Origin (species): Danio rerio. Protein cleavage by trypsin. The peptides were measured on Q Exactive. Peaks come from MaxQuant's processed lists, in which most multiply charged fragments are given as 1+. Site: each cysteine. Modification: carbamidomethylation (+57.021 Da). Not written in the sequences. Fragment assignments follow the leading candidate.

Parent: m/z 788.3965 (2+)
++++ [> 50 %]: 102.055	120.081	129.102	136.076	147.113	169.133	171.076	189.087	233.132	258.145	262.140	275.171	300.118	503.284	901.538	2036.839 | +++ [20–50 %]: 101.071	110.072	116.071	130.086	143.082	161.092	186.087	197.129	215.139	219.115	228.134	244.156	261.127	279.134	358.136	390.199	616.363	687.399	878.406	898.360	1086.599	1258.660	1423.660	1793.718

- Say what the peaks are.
  m/z 101.071: imm. Q
m/z 102.055: imm. E
m/z 129.102: y1-H2O
m/z 130.086: y1-NH3
m/z 147.113: y1
m/z 161.092: a2
m/z 171.076: b2-H2O
m/z 186.087: internal GQ
m/z 189.087: b2
m/z 197.129: internal IT-H2O
m/z 215.139: internal IT
m/z 258.145: y2-NH3
m/z 275.171: y2
m/z 300.118: b3-H2O
m/z 358.136: internal GDGQ
m/z 390.199: y3
m/z 503.284: y4
m/z 616.363: y5
m/z 687.399: y6
m/z 901.538: y8
m/z 1086.599: y10
m/z 1258.660: y12

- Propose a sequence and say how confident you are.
  STEGDGQITAILDQK, high, 99%

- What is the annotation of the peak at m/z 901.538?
  mz=901.538; ion=y8; description=the last 8 residues (ITAILDQK), charge 1+